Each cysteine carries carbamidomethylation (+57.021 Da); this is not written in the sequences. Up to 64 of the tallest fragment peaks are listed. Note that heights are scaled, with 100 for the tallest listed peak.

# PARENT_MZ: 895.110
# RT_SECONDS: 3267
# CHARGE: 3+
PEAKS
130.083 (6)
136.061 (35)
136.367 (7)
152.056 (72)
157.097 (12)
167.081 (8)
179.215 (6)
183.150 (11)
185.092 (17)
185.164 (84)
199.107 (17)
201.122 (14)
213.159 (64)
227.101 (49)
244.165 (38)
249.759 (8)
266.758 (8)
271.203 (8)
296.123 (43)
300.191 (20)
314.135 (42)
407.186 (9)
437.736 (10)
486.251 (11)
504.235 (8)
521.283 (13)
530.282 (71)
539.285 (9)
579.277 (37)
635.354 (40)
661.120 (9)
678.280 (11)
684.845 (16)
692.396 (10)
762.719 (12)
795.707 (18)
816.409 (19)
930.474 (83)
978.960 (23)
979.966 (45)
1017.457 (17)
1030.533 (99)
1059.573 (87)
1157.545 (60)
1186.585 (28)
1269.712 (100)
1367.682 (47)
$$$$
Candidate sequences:
1) VLSPESLSCTEIPIPLNERHS(+79.97)PK: very likely
Calculated mass: 2682.3088 Da
Backbone bonds with an ion: 5 of 22
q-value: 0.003
Source protein: Junctional cadherin 5-associated protein (JCAD, Q9P266)
Organism: Homo sapiens
Neutral mass: 2682.308 Da
Residues the ladder does not order: V1-L2, P4-I12, P13-I14, P15-S21, P22-K23
Explained peaks: 1269.712 y(11)-H3PO4; 1030.533 y(18)-H3PO4²⁺; 1059.573 y(9)-H3PO4; 185.164 a(2); 930.474 y(16)-H3PO4²⁺; 530.282 y(9)-H3PO4²⁺; 213.159 b(2); 1157.545 y(9); 227.101 int PE; 1367.682 y(11); 296.123 int SPE-H2O; 314.135 int SPE; 635.354 y(11)-H3PO4²⁺; 244.165 y(2); 579.277 y(9)²⁺; 300.191 b(3); 185.092 int SP; 199.107 int PE-CO; 201.122 int LS; 157.097 y(3)-H3PO4²⁺; 167.081 int SP-H2O

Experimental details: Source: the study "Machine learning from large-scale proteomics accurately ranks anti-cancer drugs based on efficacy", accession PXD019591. The sample comes from Homo sapiens. The sample: material: cancer cell line. The protease used was trypsin. The instrument in this experiment was Q Exactive Plus.